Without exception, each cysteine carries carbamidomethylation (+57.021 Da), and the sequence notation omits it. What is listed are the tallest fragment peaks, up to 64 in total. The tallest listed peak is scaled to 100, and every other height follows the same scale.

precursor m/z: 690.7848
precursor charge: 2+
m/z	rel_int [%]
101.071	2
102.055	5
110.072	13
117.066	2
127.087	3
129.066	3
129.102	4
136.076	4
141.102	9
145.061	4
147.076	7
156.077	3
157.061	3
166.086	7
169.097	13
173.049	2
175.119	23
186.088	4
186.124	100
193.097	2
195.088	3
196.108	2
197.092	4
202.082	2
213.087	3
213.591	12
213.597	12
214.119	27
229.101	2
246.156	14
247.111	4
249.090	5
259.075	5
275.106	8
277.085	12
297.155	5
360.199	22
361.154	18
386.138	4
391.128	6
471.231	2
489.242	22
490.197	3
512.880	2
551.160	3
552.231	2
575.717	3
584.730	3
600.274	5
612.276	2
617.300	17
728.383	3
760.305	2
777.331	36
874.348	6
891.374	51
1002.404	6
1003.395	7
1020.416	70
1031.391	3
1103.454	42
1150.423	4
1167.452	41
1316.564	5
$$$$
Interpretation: NVM(+15.99)ENCQENAR
Posterior probability: 99%
Alternatives: nothing close
Chemical formula: C51H85N19O22S2 | Calculated monoisotopic mass: 1379.5558 Da | Intensity explained: 80% | Backbone bonds with an ion: 9 of 10 | Neutral mass: 1379.555 Da
Peak assignments:
101.071	imm. Q
102.055	imm. E
175.119	y1+
186.088	int(NA)
186.124	a2+
196.108	b2-H2O+
197.092	b2-NH3+
214.119	b2+
246.156	y2+
247.111	int(VM(+15.99))
249.090	int(M(+15.99)E-CO)
259.075	int(M(+15.99)E-H2O)
277.085	int(M(+15.99)E)
297.155	b3-CH4SO+
360.199	y3+
361.154	b3+
391.128	int(M(+15.99)EN)
471.231	y4-H2O+
489.242	y4+
490.197	b4+
551.160	int(M(+15.99)ENC)
575.717	y9-NH3++
600.274	y5-NH3+
617.300	y5+
760.305	y6-NH3+
777.331	y6+
874.348	y7-NH3+
891.374	y7+
1002.404	y8-H2O+
1003.395	y8-NH3+
1020.416	y8+
1103.454	y9-CH4SO+
1150.423	y9-NH3+
1167.452	y9+

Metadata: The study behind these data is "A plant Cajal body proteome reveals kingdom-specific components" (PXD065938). organism=Nicotiana benthamiana. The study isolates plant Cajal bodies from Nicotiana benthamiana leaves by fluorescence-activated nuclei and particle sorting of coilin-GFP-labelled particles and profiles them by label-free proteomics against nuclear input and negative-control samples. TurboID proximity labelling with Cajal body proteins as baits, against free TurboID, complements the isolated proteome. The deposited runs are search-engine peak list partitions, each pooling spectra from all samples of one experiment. Digestion was done with trypsin. Fragment peaks have been charge-reduced to 1+ wherever their charge could be determined.